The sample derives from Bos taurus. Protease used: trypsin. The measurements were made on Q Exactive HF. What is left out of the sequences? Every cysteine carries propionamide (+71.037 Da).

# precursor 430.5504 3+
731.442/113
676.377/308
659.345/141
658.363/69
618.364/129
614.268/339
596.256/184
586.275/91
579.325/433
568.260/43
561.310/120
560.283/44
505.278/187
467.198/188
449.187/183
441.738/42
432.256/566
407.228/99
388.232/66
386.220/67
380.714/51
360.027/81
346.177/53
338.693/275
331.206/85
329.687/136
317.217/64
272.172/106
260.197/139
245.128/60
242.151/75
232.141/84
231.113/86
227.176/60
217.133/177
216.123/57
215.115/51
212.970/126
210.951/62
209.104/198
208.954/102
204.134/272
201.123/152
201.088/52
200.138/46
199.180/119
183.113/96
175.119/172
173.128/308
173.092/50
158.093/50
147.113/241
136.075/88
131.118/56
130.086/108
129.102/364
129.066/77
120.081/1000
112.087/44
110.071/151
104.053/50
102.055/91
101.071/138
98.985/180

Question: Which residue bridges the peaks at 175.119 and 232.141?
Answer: The spacing of 57.022 matches glycine (G), whose residue mass is 57.021.

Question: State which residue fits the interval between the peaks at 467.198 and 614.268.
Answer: gap=147.070; residue=phenylalanine (F); residue mass=147.068

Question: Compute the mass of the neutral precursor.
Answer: The expression (m/z − 1.00728) × 3 evaluates to 1288.629 Da.

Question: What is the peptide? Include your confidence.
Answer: AHGGGSFPFTVGR (confidence 99%)

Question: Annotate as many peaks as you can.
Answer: 110.071 imm H; 112.087 imm R-NH3; 120.081 imm F; 158.093 y1-NH3+; 173.128 internal TV-CO; 175.119 y1+; 183.113 internal TV-H2O; 201.123 internal TV; 209.104 b2+; 215.115 y2-NH3+; 217.133 internal FP-CO; 232.141 y2+; 245.128 internal FP; 329.687 y6-H2O++; 331.206 y3+; 338.693 y6++; 346.177 internal PFT; 432.256 y4+; 449.187 b6-H2O+; 467.198 b6+; 561.310 y5-H2O+; 579.325 y5+; 586.275 a7+; 596.256 b7-H2O+; 614.268 b7+; 658.363 y6-H2O+; 659.345 y6-NH3+; 676.377 y6+

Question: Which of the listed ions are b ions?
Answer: b2, b6 and b7.

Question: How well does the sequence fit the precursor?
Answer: m/z (calc) = 430.5510; error = -1.5 ppm.

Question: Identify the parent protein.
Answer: 2-amino-3-carboxymuconate-6-semialdehyde decarboxylase (ACMSD, Q0II68), residues 223 to 235.